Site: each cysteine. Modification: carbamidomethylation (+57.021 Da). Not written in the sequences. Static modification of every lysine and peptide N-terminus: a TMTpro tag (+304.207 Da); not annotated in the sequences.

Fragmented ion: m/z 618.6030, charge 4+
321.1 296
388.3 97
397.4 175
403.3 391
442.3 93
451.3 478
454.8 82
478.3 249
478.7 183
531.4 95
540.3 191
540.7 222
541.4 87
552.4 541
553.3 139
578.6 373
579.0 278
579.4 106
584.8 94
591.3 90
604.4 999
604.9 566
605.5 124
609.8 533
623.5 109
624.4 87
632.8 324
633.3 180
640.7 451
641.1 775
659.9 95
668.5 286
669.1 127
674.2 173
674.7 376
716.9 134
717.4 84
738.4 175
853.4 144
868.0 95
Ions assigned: 388.3 is b_4++, 442.3 is b_1, 451.3 is y_1, 552.4 is y_2, 553.3 is y_2 isotope, 584.8 is y_8++, 604.4 is b_5++, 623.5 is y_3, 632.8 is y_9++, 674.7 is b_13+++, 716.9 is b_8++, 738.4 is y_4, 853.4 is y_5
Hits:
1. HVFSKPGAWDDATK (0.99)
Mods: only the fixed ones; Molecular formula: C95[13C]21H178N22[15N]6O30; Intensity explained: 37%; Backbone bonds with an ion: 10 of 13; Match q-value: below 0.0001; Source protein: ABC-type dipeptide transport system, periplasmic component (KY5_2634, A0A291Q7R3); Location: 201-214; Measured neutral mass: 2470.383 Da; Residues the ladder does not order: V2-S4, G7-A8

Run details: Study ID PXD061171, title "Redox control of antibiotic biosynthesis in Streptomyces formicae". This sample is of Streptomyces formicae origin. The sample: material: whole-cell biomass; medium: SFM agar; time: 5 days growth. Cleavage enzyme: trypsin. Which instrument and fragmentation? Orbitrap Eclipse and CID. Fragment m/z values are accurate only to about 0.5.